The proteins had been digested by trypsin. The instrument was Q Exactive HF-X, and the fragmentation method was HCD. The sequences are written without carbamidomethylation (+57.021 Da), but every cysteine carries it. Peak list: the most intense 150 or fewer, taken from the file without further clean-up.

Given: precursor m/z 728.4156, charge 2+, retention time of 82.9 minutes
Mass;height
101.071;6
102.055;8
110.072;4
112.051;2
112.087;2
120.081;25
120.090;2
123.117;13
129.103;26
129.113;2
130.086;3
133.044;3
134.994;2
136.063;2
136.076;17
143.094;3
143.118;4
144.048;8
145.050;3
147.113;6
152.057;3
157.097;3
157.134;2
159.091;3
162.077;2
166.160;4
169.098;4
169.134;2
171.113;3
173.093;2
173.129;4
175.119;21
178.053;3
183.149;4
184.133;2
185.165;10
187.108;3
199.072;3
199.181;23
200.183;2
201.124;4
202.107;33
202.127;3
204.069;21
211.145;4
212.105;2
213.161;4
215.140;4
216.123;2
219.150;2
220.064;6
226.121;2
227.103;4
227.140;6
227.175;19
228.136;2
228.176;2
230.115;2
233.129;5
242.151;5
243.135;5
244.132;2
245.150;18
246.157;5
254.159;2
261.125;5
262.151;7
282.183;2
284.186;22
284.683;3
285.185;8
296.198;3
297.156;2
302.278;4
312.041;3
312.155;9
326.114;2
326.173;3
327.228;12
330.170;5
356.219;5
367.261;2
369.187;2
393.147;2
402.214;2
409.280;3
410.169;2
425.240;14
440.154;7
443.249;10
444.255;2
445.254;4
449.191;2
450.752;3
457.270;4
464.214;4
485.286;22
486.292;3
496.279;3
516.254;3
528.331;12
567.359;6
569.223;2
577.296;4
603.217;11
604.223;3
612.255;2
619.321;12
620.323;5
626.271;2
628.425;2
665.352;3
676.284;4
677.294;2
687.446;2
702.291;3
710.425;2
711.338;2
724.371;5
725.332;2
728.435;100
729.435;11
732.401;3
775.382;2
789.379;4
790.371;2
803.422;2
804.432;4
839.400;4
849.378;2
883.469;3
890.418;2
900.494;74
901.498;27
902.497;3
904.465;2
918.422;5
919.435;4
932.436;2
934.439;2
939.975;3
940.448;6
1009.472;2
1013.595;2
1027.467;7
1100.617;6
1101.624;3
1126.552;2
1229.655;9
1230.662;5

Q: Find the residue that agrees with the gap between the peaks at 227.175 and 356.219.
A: With a residue mass of 129.043, glutamate (E) matches the gap of 129.044.

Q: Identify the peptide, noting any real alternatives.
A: LIESLPALPFEAR
Assignment confidence: 99%

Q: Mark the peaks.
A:
102.055: imm E
112.087: imm R-NH3
120.081: imm F
129.113: imm R
175.119: y1
199.181: a2
200.183: a2 M+1
227.175: b2
228.176: b2 M+1
246.157: y2
282.183: internal-LPA
356.219: b3
425.240: b4-H2O
443.249: b4
444.255: b4 M+1
450.752: y8 2+
619.321: y5
620.323: y5 M+1
732.401: y6
883.469: y8-NH3
900.494: y8
901.498: y8 M+1
902.497: y8 M+2
1100.617: y10
1101.624: y10 M+1
1229.655: y11
1230.662: y11 M+1

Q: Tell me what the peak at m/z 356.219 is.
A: m/z 356.219 is labelled b3, which refers to the first 3 residues (LIE), charge 1+.